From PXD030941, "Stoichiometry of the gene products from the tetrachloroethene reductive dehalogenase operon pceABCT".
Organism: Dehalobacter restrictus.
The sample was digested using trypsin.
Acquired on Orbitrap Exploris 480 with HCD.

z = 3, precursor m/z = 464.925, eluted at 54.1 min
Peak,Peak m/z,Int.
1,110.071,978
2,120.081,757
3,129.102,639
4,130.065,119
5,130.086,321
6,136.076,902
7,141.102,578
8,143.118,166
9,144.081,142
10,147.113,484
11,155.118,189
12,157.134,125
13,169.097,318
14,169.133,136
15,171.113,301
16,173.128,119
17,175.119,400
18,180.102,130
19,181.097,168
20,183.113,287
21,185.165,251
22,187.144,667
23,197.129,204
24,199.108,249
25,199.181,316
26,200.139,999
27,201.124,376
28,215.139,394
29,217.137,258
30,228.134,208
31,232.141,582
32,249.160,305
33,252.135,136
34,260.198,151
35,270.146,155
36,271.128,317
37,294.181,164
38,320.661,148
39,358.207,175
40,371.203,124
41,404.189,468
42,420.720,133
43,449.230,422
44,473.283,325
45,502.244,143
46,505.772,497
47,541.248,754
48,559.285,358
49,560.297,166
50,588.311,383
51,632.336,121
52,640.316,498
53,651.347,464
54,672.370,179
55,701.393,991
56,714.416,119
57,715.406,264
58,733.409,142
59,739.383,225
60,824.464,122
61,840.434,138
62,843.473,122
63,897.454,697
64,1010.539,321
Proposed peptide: APTIIGTVVHGDGR
Chance of being right: 99%
Next best: none close
Molecular formula: C60H101N19O19
Explained intensity: 36%
Backbone bonds with an ion: 11 of 13
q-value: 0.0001
Protein's organism: Dehalobacter restrictus
Observed mass: 1391.753 Da
Order taken from the database: A1-P2, G11-D12
Peak annotations: 110.07 (Imm-H), 141.10 (a2), 169.10 (b2), 175.12 (y1), 232.14 (y2), 252.14 (b3-H2O), 270.15 (b3), 271.13 (y5²⁺), 320.66 (y6²⁺), 404.19 (y4), 420.72 (y8²⁺), 449.23 (y9²⁺), 505.77 (y10²⁺), 541.25 (y5), 640.32 (y6), 739.38 (y7), 840.43 (y8), 897.45 (y9), 1010.54 (y10)